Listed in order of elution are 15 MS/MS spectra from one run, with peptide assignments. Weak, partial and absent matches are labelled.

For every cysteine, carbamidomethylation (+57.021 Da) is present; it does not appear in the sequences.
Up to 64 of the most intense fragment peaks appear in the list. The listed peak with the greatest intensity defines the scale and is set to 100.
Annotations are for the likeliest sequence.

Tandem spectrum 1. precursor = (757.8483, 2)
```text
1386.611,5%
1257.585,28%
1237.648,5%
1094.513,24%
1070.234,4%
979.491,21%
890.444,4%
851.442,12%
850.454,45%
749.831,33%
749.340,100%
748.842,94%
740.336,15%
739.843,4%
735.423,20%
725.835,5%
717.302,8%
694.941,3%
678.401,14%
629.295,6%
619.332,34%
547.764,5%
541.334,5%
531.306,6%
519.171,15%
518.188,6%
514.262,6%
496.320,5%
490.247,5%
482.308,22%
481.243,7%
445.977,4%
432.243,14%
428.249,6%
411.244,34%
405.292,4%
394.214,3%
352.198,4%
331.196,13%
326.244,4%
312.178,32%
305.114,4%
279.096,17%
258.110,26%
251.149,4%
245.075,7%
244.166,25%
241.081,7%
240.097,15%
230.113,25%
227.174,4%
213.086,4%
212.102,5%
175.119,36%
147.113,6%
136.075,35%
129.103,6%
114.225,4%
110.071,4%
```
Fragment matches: 749.340 precursor-NH3^2; 748.842 precursor-H2O^2; 850.454 y8; 175.119 y1; 136.075 Y immonium; 411.244 y3; 312.178 y2; 1257.585 y11; 258.110 b2; 230.113 a2; 1094.513 y10; 979.491 y9; 735.423 y7; 279.096 YD internal; 240.097 b2-H2O; 519.171 b4-NH3; 678.401 y6; 331.196 y6-NH3^2; 245.075 DE internal; 241.081 b2-NH3; 481.243 y9-H2O^2; 518.188 b4-H2O; 629.295 y11^2; 490.247 y9^2; 212.102 GPG internal; 1386.611 y12; 547.764 y10^2; 110.071 H immonium; 394.214 y3-NH3
Best candidate: QEYDES[Formyl]GPGIVHR - probable, 90%
Calculated mass: 1513.6797 Da; Precursor mass error: +1.5 ppm; Explained intensity: 71%; Bonds covered: 10 of 12; Species: Psylliodes chrysocephalus; Order not fixed by the main ion series: P8-I10

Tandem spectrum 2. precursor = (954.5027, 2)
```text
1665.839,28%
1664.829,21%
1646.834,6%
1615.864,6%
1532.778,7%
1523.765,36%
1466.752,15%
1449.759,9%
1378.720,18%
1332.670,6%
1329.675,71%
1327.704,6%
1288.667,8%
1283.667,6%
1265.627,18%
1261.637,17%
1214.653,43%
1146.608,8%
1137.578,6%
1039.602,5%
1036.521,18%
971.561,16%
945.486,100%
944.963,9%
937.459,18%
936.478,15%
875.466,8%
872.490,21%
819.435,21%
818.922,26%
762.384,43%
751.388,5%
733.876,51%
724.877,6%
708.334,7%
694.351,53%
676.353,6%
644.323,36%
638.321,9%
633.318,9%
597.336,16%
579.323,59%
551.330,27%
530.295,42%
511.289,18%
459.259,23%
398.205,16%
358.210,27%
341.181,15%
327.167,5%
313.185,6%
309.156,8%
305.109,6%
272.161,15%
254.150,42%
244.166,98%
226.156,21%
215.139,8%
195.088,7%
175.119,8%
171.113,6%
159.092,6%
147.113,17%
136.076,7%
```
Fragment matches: 945.486 precursor-H2O^2; 244.166 y2; 1329.675 y12; 579.323 b6; 694.351 b7; 733.876 y13^2; 1214.653 y11; 762.384 y14^2; 530.295 y5; 254.150 b3-H2O; 1523.765 y14; 1665.839 b16 isotope; 358.210 y3; 551.330 a6; 818.922 y15^2; 459.259 y4; 226.156 y2-H2O; 872.490 y8; 1664.829 b16; 1378.720 b13; 937.459 b9; 1036.521 b10; 1265.627 b12; 147.113 y1; 971.561 y9; 341.181 y3-NH3; 272.161 b3; 1466.752 y13; 633.318 b12^2; 1449.759 b14; 875.466 y16^2; 215.139 TL internal; 1532.778 b15-H2O; 195.088 GH internal; 676.353 b7-H2O; 724.877 y13-H2O^2; 313.185 QIA internal; 1646.834 b16-H2O; 1137.578 b11; 171.113 LG internal; 159.092 W immonium; 751.388 b8
Best candidate: GTLLGHN[Deamidated]GWVTQIATNPK - confident, 99%
Calculated mass: 1906.9901 Da; Precursor mass error: +0.4 ppm; Explained intensity: 82%; Bonds covered: 16 of 17; Species: Psylliodes chrysocephalus; Order not fixed by the main ion series: G1-T2

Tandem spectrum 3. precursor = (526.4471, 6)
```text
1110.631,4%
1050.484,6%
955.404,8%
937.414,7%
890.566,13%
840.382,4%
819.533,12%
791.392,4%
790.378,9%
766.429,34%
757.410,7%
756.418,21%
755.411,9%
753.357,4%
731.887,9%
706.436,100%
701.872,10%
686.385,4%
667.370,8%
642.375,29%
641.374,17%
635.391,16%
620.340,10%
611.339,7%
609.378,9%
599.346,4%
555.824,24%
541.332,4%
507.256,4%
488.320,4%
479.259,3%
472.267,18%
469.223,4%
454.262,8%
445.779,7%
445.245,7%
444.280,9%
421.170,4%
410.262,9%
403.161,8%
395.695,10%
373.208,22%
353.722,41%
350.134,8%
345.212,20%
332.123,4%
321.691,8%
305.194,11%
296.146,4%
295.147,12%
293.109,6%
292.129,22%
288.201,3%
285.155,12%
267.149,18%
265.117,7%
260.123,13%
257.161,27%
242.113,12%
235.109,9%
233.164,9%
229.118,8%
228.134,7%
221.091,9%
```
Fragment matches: 706.436 y6; 353.722 y6^2; 555.824 y10^2; 373.208 b4; 292.129 GYA internal; 345.212 y6-NH3^2; 472.267 b5; 260.123 b3; 890.566 y8; 242.113 b3-H2O; 819.533 y7; 305.194 y5^2; 620.340 y11^2; 701.872 y12^2; 609.378 y5; 221.091 GY internal; 444.280 a5; 410.262 y7^2; 235.109 YA internal; 350.134 YEG internal; 229.118 LD internal; 454.262 b5-H2O; 445.245 YALP internal; 611.339 y11-H2O^2; 445.779 y8^2; 1110.631 y10; 332.123 YEG-H2O internal; 421.170 EGYA internal; 288.201 y2
Best candidate: TTGIVLDSGDGVSHTVPIYEGYALPHAILR at M+2 - probable, 90%
Calculated mass: 3150.6350 Da; Explained intensity: 56%; Bonds covered: 11 of 29; Order not fixed by the main ion series: T1-G3, L6-I18, G21-Y22, H26-I28, L29-R30

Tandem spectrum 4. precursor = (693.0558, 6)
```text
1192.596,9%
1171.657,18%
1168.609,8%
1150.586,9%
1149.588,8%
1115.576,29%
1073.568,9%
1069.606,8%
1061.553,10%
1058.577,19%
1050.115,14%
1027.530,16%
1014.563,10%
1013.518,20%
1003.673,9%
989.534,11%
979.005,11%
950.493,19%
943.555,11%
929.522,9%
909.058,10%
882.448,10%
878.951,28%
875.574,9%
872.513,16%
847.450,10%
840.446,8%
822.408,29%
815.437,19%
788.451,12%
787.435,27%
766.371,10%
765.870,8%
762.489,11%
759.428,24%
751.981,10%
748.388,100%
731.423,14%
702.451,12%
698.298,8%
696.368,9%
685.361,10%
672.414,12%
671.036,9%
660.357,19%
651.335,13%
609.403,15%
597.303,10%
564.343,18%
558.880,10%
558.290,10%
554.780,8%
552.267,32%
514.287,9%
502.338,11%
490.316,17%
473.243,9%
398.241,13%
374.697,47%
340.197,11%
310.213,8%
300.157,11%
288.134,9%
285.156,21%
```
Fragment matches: 748.388 y6; 374.697 y6^2; 552.267 y4; 822.408 y14^2; 878.951 y15^2; 1027.530 y18^2; 609.403 b11^2; 1050.115 b19^2; 651.335 y5; 702.451 b12^2; 340.197 KPN internal; 979.005 y17^2; 502.338 b9^2; 766.371 y13^2 isotope; 909.058 b16^2; 685.361 y18^3; 751.981 b13^2; 1061.553 y9; 558.880 b10^2; 847.450 y7; 1003.673 b9; 1192.596 y10; 288.134 TW internal; 473.243 PVFE internal; 765.870 y13^2; 310.213 PIV internal; 1069.606 b29^3; 1168.609 y21^2
Best candidate: IKPNKPIVIITWVGKEPNAPSILLNSHMDVVPVFEEK at M+1 - confident, 99%
Calculated mass: 4151.2857 Da; Explained intensity: 49%; Bonds covered: 18 of 36; Species: Psylliodes chrysocephalus; Order not fixed by the main ion series: I1-I9, G14-E16, P17-A19, S21-I22, N25-H27, F34-K37

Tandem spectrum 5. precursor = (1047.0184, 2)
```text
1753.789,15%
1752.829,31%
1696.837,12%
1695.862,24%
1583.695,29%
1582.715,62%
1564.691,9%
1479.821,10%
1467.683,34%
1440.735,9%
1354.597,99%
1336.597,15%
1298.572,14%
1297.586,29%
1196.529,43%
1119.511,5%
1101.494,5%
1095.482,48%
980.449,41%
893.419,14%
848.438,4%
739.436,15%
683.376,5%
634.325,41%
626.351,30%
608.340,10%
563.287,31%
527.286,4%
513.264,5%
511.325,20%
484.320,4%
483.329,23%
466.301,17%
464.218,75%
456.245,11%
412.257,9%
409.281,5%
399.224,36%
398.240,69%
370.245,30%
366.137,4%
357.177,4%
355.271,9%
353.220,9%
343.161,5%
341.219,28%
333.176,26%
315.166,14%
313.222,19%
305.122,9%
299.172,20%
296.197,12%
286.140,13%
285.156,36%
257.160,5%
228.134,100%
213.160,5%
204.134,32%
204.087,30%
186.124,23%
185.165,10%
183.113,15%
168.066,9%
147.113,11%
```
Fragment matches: 228.134 b3; 1354.597 y13; 464.218 y4; 398.240 b5; 1582.715 y15; 1095.482 y10; 1196.529 y11; 634.325 y6; 980.449 y9; 399.224 IGID internal; 1467.683 y14; 204.134 y2; 1752.829 y17; 563.287 y5; 626.351 b7; 370.245 a5; 1297.586 y12; 341.219 b4; 333.176 y3; 483.329 a6; 186.124 y2-H2O; 511.325 b6; 313.222 a4; 739.436 b8; 1336.597 y13-H2O; 893.419 y8; 315.166 y3-H2O; 286.140 GID internal; 147.113 y1; 608.340 b7-H2O; 185.165 VI-CO internal; 1564.691 y15-H2O; 213.160 VI internal
Best candidate: GAVIGIDLGTTN[Deamidated]SCVAVMEGK - confident, 99%
Calculated mass: 2092.0180 Da; Precursor mass error: +2.0 ppm; Explained intensity: 75%; Bonds covered: 17 of 20; Species: Psylliodes chrysocephalus; Order not fixed by the main ion series: G1-V3, C14-V15

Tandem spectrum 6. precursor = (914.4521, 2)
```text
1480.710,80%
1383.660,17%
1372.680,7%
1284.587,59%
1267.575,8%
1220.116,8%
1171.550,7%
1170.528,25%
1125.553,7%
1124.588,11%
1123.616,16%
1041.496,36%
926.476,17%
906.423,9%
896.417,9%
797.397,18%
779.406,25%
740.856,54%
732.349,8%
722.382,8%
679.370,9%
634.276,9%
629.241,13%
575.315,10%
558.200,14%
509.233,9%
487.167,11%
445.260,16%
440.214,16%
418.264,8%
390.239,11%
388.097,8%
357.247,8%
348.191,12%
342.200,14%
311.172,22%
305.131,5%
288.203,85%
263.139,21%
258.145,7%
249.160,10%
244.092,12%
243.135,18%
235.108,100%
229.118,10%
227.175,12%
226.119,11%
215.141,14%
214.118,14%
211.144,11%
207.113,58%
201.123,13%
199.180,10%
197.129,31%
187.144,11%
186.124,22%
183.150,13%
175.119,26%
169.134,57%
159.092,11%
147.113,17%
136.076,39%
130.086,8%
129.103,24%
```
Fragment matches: 235.108 b2; 288.203 y2; 1480.710 y13; 1284.587 y11; 207.113 a2; 169.134 PV-CO internal; 740.856 y13^2; 136.076 Y immonium; 1041.496 y9; 197.129 PV internal; 175.119 y1; 779.406 y7; 1170.528 y10; 186.124 VN-CO internal; 311.172 PVN internal; 797.397 y14^2; 926.476 y8; 1383.660 y12; 440.214 PVNE internal; 214.118 VN internal; 183.150 LP-CO internal; 201.123 DL-CO internal; 348.191 b3; 244.092 NE internal; 211.144 LP internal; 575.315 y5; 229.118 DL internal; 634.276 y11-NH3^2; 732.349 y13-NH3^2; 722.382 y6; 1267.575 y11-NH3
Best candidate: AYLPVNES[Formyl]FGFTADLR - probable, 90%
Calculated mass: 1826.8839 Da; Precursor mass error: +3.1 ppm; Explained intensity: 71%; Bonds covered: 12 of 15; Species: Psylliodes chrysocephalus; Order not fixed by the main ion series: A1-Y2, T12-D14

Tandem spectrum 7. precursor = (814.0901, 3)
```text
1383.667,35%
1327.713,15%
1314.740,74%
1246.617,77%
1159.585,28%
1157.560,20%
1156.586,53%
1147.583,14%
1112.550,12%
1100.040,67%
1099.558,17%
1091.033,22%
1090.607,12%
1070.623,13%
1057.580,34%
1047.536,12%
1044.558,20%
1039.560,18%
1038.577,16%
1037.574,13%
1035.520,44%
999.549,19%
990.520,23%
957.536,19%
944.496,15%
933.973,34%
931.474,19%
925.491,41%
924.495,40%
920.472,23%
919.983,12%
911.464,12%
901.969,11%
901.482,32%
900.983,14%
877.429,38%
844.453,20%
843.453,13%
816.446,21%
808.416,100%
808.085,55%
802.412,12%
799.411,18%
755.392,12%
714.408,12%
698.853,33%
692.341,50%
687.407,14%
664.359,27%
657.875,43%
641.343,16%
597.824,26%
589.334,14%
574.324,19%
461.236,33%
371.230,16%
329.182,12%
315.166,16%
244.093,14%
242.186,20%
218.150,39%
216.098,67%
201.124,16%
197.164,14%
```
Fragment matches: 808.416 precursor-NH3^3; 1246.617 y11; 216.098 NE-CO internal; 1100.040 y19^2; 808.085 precursor-H2O^3; 1156.586 y20^2; 692.341 y12^2; 1035.520 y18^2; 218.150 y2; 877.429 b15^2; 1383.667 y12; 933.973 b16^2; 1057.580 b9; 461.236 y4; 698.853 b12^2; 1159.585 y10; 597.824 b10^2; 920.472 y16^2; 990.520 b17^2; 1091.033 y19-H2O^2; 816.446 y7; 242.186 b2; 1044.558 y9; 931.474 y8; 574.324 y5; 799.411 y14^2; 1039.560 b9-H2O; 201.124 y2-NH3; 641.343 b11^2; 371.230 b3; 944.496 b8; 244.093 NE internal; 687.407 y6; 1147.583 b20^2; 843.453 b7; 714.408 b6; 1047.536 b18^2; 911.464 y16-H2O^2; 755.392 b13^2; 329.182 y3-H2O
Best candidate: KLETELQ[Deamidated]TLHSDLDELLNEAK - confident, 99%
Calculated mass: 2439.2381 Da; Precursor mass error: +4.3 ppm; Explained intensity: 69%; Bonds covered: 19 of 20; Species: Psylliodes chrysocephalus; Order not fixed by the main ion series: T4-E5

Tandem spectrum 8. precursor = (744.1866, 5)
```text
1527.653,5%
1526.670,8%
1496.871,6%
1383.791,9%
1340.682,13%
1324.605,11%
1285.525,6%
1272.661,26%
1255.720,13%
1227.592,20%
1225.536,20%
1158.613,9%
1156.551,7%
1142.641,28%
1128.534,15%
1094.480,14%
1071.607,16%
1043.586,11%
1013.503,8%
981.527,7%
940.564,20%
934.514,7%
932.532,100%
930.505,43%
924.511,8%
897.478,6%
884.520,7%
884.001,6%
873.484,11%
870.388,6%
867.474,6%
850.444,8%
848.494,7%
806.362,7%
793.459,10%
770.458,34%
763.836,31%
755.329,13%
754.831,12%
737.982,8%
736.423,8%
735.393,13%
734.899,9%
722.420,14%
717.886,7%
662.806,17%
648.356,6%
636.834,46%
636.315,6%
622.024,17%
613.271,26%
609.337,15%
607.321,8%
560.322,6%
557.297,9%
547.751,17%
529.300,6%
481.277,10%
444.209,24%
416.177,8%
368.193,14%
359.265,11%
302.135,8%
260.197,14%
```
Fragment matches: 932.532 y17^2; 770.458 y6; 763.836 b13^2; 1142.641 y10; 613.271 b10^2; 1225.536 b10; 940.564 y8; 547.751 b9^2; 622.024 y17^3; 662.806 b11^2; 1071.607 y9; 609.337 PAAQLQ internal; 260.197 y2; 368.193 PAAQ internal; 1255.720 y11; 755.329 b13-NH3^2; 754.831 b13-H2O^2; 1324.605 b11; 481.277 PAAQL internal; 1383.791 y12; 302.135 VSD internal; 416.177 SDVN internal; 607.321 b5; 1526.670 b13; 848.494 y15^2; 560.322 y4; 884.001 y16^2; 870.388 b15^2; 1496.871 y13
Best candidate: LQVEHPCTEMVSDVNLPAAQLQIAMGLPLHYIK at M+1 - confident, 98%
Calculated mass: 3714.8936 Da; Explained intensity: 54%; Bonds covered: 18 of 32; Species: Psylliodes chrysocephalus; Order not fixed by the main ion series: L1-H5, P6-E9, S12-D13, V14-N15, A19-Q20, G26-L27, P28-L29, H30-Y31, I32-K33

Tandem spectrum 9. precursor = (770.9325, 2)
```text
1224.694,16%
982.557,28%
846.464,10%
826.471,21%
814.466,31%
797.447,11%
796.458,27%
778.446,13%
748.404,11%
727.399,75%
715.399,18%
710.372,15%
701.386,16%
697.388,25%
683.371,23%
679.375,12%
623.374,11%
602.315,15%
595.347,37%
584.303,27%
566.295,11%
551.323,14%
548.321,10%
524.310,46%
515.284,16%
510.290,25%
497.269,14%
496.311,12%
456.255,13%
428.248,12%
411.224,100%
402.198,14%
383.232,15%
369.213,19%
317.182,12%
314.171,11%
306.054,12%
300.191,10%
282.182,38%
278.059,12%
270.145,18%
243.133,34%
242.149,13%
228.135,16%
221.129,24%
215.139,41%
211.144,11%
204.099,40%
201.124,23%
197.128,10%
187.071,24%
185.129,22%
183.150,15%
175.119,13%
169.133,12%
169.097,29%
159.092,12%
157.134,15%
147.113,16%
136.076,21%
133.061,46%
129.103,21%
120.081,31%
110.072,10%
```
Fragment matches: 411.224 PALE internal; 727.399 y7; 524.310 PALEL internal; 133.061 y1; 204.099 y2; 282.182 PAL internal; 595.347 PALELA internal; 814.466 b8; 982.557 b10; 584.303 b6-H2O; 796.458 b8-H2O; 697.388 b7-H2O; 187.071 y2-NH3; 201.124 b2; 826.471 y8; 369.213 b4-H2O; 270.145 b3-H2O; 715.399 b7; 515.284 b5; 1224.694 b12; 602.315 b6; 710.372 y7-NH3; 497.269 b5-H2O; 402.198 SSVQ internal; 317.182 y3; 428.248 VQSI internal; 797.447 b8-NH3; 314.171 ALE internal; 300.191 SIV internal
Best candidate: ISSVQSIVPALELAN - confident, 98%
Calculated mass: 1539.8508 Da; Precursor mass error: -0.2 ppm; Explained intensity: 57%; Bonds covered: 9 of 14; Species: Psylliodes chrysocephalus; Order not fixed by the main ion series: I1-S2, S3-Q5, P9-A10, L11-E12

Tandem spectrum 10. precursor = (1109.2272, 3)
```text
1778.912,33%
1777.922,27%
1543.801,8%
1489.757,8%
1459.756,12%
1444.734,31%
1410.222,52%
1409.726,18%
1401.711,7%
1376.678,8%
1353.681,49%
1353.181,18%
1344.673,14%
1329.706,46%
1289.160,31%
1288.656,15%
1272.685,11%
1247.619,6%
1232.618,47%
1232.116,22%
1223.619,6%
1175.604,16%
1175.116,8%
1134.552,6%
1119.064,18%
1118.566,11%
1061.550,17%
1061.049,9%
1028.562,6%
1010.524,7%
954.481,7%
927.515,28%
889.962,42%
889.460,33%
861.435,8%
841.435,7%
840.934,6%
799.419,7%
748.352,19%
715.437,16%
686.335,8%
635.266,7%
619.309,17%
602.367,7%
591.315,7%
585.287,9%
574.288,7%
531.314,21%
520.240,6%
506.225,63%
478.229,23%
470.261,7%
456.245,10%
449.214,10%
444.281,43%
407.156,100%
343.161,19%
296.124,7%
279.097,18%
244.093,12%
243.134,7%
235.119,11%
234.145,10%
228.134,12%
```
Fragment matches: 407.156 b3; 506.225 b4; 1410.222 y26^2 isotope; 1353.681 y25^2 isotope; 1232.618 y23^2 isotope; 1329.706 y13; 444.281 y4; 889.962 y17^2 isotope; 889.460 y17^2; 1778.912 y17 isotope; 1444.734 y14; 1289.160 y24^2 isotope; 927.515 y9; 1777.922 y17; 478.229 a4; 1232.116 y23^2; 531.314 y5; 748.352 b6; 343.161 DQV internal; 1353.181 y25^2; 279.097 b2; 1119.064 y21^2 isotope; 1409.726 y26^2; 619.309 b5; 1061.550 y20^2 isotope; 715.437 y7; 1288.656 y24^2; 1344.673 y25-NH3^2; 228.134 QV internal; 244.093 DQ internal; 1118.566 y21^2; 1272.685 y12; 235.119 PH internal; 234.145 y2; 456.245 DQVI internal; 449.214 PHVN[Deamidated] internal; 1061.049 y20^2; 1543.801 y15; 861.435 b7; 591.315 a5; 1010.524 y19^2; 243.134 IE internal; 841.435 y16^2 isotope; 470.261 QVIE internal; 1223.619 y23-NH3^2; 1028.562 y10; 1247.619 b22^2; 840.934 y16^2
Best candidate: YDQVIEINLDTLEPHVN[Deamidated]GPFTPDLASPISK at M+2 - probable, 90%
Calculated mass: 3322.6609 Da; Explained intensity: 89%; Bonds covered: 22 of 29; Species: Psylliodes chrysocephalus; Order not fixed by the main ion series: Y1-D2, N8-L9, L12-E13, P19-F20, L24-A25, P27-I28, S29-K30

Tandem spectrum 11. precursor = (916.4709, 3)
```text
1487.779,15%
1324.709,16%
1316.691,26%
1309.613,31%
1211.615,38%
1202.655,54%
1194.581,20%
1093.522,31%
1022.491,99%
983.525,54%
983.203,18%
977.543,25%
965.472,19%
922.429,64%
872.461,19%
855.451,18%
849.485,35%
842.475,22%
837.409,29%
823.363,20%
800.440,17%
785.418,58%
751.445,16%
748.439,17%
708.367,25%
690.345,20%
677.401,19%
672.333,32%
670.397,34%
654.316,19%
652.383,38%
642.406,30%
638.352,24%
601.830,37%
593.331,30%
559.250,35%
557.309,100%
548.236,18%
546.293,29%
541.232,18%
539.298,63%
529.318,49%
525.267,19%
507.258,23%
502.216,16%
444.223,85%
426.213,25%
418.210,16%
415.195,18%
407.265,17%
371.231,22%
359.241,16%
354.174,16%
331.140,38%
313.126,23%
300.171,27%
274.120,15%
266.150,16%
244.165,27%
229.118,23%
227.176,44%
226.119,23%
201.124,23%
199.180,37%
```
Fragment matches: 1022.491 y9; 227.176 b2; 1211.615 b11; 199.180 a2; 1093.522 y10; 1309.613 y12; 593.331 y5; 837.409 y7; 708.367 y6; 690.345 y6-H2O; 1194.581 y11; 965.472 y8; 855.451 b8; 359.241 y3; 1324.709 b12
Best candidate: ILLDGEDVQIDILDTAGQEDYAAIR at M+1 - probable, 90%
Calculated mass: 2745.3709 Da; Explained intensity: 24%; Bonds covered: 13 of 24; Species: Psylliodes chrysocephalus; Order not fixed by the main ion series: L3-V8, Q9-D11, Y21-A22, A23-R25

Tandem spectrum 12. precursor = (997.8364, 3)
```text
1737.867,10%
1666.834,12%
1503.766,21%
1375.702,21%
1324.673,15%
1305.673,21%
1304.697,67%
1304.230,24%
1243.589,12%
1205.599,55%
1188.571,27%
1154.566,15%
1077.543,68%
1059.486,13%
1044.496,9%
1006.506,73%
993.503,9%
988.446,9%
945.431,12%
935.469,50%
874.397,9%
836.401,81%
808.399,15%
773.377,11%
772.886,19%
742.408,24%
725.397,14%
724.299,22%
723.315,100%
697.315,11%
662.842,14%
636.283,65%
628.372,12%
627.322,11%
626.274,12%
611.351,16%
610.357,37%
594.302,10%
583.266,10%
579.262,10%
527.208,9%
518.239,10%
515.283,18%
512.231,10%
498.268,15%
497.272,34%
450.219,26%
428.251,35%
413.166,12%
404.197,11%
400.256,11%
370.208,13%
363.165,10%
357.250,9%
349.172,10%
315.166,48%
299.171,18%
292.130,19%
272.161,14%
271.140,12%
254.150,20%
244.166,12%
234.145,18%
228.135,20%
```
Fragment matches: 723.315 y7; 836.401 y8; 1006.506 y10; 1077.543 y11; 636.283 y6; 1205.599 y12; 935.469 y9; 315.166 b3; 610.357 b6-H2O; 428.251 b4; 497.272 b5-H2O; 1188.571 y12-NH3; 450.219 y4; 742.408 b7; 1375.702 y14; 1503.766 y16; 228.135 LN internal; 292.130 AYG internal; 515.283 b5; 234.145 y2; 299.171 AVQ internal; 1324.673 b13; 1154.566 b11; 370.208 AAVQ internal; 271.140 QAA internal; 628.372 b6; 1666.834 y17; 413.166 PDEA internal; 400.256 a4; 512.231 PDEAV internal; 579.262 y5; 363.165 AYGA internal; 1737.867 y18; 594.302 y12-H2O^2; 349.172 y3
Best candidate: SLNLSINPDEAVAYGAAVQAAVLSGETDSK at M+1 - confident, 99%
Calculated mass: 2989.4880 Da; Explained intensity: 70%; Bonds covered: 21 of 29; Order not fixed by the main ion series: S1-N3, P8-A11, G15-A16, A17-V18, S29-K30

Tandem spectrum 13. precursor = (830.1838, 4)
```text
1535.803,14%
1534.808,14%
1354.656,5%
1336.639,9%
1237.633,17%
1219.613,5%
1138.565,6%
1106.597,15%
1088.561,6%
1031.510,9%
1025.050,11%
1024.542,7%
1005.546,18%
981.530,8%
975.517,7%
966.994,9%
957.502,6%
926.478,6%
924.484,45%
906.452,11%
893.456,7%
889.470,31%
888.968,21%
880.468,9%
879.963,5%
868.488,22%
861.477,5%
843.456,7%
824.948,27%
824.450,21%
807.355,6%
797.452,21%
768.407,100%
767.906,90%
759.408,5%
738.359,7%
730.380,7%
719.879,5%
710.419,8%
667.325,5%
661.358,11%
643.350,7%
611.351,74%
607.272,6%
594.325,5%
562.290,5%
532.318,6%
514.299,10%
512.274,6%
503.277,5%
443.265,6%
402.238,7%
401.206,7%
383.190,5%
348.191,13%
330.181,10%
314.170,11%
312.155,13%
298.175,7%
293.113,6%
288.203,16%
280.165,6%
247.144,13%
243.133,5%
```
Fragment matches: 768.407 y14^2 isotope; 767.906 y14^2; 611.351 y5; 924.484 y17^2; 889.470 y16^2 isotope; 824.948 y15^2 isotope; 868.488 y8; 824.450 y15^2; 797.452 y7; 888.968 y16^2; 1005.546 y9; 1237.633 y11; 288.203 y2; 1106.597 y10; 1535.803 y14 isotope; 1534.808 y14; 348.191 b3; 247.144 b2; 1025.050 y19^2 isotope; 661.358 b6; 314.170 LAE internal; 514.299 y4; 330.181 b3-H2O; 880.468 y16-H2O^2 isotope; 1336.639 b13-H2O; 710.419 y6; 643.350 b6-H2O; 1024.542 y19^2; 730.380 b7-H2O; 843.456 b8-H2O; 401.206 LAES internal; 298.175 LPS internal; 975.517 b10; 512.274 y14^3; 957.502 b10-H2O; 293.113 YE internal; 443.265 b4-H2O; 532.318 b5; 1138.565 b11; 280.165 LPS-H2O internal; 879.963 y16-H2O^2; 667.325 PSIMTH internal; 1354.656 b13; 1219.613 y11-H2O; 861.477 b8; 503.277 y9^2; 594.325 y5-NH3; 243.133 EL internal
Best candidate: VFTLAESLGGYESLAELPSIMTHASVPPELR at M+3 - confident, 99%
Calculated mass: 3313.6904 Da; Explained intensity: 87%; Bonds covered: 22 of 30; Species: Psylliodes chrysocephalus; Order not fixed by the main ion series: V1-F2, L4-A5, S7-L8, P18-I20, P28-E29, L30-R31

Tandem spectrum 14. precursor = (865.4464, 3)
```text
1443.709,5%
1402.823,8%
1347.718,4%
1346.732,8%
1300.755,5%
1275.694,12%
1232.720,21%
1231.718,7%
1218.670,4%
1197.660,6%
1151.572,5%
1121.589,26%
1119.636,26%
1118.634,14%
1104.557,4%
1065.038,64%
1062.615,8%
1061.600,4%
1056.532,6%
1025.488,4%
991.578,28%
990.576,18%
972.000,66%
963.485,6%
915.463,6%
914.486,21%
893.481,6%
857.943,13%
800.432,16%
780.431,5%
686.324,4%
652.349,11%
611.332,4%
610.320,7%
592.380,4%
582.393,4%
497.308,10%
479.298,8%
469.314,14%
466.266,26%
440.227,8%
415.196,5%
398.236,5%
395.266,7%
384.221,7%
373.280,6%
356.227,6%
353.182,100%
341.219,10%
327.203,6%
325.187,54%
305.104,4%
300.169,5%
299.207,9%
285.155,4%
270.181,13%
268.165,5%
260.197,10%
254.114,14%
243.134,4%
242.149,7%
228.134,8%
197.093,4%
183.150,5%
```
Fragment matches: 353.182 b4; 972.000 y16^2; 1065.038 y17^2; 325.187 a4; 1121.589 y18^2; 466.266 b5; 914.486 y15^2; 800.432 y13^2; 254.114 b3; 270.181 GVL internal; 857.943 y14^2; 652.349 b6; 260.197 y2; 242.149 LQ internal; 1056.532 y17-NH3^2; 373.280 y3; 963.485 y16-NH3^2; 415.196 LWD internal; 300.169 LW internal; 243.134 LE internal; 197.093 b2
Best candidate: VN[Ammonia-loss]GVLWDLDRPLEENCSLQLLK - likely, 70%

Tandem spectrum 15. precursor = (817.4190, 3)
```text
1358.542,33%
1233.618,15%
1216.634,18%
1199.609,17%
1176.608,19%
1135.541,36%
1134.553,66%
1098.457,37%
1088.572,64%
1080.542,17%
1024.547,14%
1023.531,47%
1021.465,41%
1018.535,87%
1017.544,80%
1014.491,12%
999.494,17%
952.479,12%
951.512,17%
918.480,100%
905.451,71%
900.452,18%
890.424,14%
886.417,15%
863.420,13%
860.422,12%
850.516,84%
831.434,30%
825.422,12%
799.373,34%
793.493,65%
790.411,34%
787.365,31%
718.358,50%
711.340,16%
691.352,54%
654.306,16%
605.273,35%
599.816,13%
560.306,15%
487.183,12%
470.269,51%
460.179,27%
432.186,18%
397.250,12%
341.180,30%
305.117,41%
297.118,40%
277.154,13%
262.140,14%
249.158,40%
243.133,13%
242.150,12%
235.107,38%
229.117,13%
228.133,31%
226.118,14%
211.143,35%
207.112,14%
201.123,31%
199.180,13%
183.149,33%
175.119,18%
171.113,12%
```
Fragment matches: 918.480 y8; 1017.544 y9; 1134.553 b10; 1088.572 y10; 718.358 y6; 1021.465 b9; 235.107 b2; 605.273 y5; 831.434 y7; 341.180 PDK internal; 900.452 y8-H2O; 1216.634 y11; 1199.609 y11-NH3; 1233.618 b11; 890.424 b8; 262.140 y2; 207.112 a2; 599.816 y11-H2O^2
Best candidate: FSPDKVDTMIVQAVSLLDDLDK at M+1 - probable, 85%
Calculated mass: 2448.2458 Da; Explained intensity: 34%; Bonds covered: 12 of 21; Species: Psylliodes chrysocephalus; Order not fixed by the main ion series: F1-S2, P3-T8, D18-L20, D21-K22

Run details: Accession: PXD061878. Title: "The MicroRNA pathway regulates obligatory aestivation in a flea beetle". Sample from Psylliodes chrysocephalus. Conditions of this sample: material: whole body, adult females (pool of 4). Digestion of the proteins employed trypsin. Note that the data were acquired on Q Exactive with HCD fragmentation.